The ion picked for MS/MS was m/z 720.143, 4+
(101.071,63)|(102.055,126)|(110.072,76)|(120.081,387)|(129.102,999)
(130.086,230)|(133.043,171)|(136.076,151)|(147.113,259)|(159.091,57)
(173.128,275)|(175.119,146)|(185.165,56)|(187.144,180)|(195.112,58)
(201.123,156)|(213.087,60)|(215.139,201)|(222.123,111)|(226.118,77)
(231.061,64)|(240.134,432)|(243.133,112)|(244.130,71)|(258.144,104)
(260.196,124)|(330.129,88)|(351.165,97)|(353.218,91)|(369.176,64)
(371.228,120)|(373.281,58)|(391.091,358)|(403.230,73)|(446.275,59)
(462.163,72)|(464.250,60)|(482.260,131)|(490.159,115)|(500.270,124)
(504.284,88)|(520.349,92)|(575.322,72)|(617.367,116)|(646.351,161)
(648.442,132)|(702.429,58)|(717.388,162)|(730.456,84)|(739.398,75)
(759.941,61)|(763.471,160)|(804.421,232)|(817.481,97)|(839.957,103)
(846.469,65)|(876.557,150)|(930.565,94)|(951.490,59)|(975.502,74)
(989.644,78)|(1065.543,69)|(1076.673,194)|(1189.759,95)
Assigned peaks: 147.113 y1 +K, 260.196 y2 +I, 373.281 y3 +L, 187.144 y3++, 520.349 y4 +F, 648.442 y5 +K, 763.471 y6 +D, 876.557 y7 +L, 989.644 y8 +L, 1076.673 y9 +S, 1189.759 y10 +L, 702.429 y12++ +DV, 759.941 y13++ +N[Deamidated], 839.957 y14++ +C[Carbamidomethyl], 258.144 b2 +EK, 371.228 b3 +I, 500.270 b4 +E, 129.102 y1-H2O, 130.086 y1-NH3, 240.134 b2-H2O, 353.218 b3-H2O, 482.260 b4-H2O, 739.398 b6-H2O, 102.055 a1, 173.128 TV-CO internal, 201.123 TV internal, 215.139 IE-CO internal, 231.061 N[Deamidated]D internal, 243.133 IE internal, 244.130 DK internal, 330.129 N[Deamidated]DV internal, 391.091 C[Carbamidomethyl]N[Deamidated]D internal, 490.159 VC[Carbamidomethyl]N[Deamidated]D internal, 504.284 LDKF internal, 120.081 imm. F, 133.043 imm. C(cam)
Candidate peptides:
  EKIEKELETVC[Carbamidomethyl]N[Deamidated]DVLSLLDKFLIK (99%)
Share of listed intensity explained: 71%
Source protein: 14-3-3 protein eta (YWHAH, Q04917)
Position in protein: 87-110
Neutral mass: 2876.543 Da
Stretches of unproven order: E1-K2, K5-V10, D13-V14

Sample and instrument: Biological source: Homo sapiens. Conditions of this sample: material: primary fibroblasts; treatment: untreated control; extract: cytoplasmic fraction; method: LC-MS/MS data-dependent, Q Exactive, label-free. Cleaved with trypsin. Peptide fragmentation: HCD.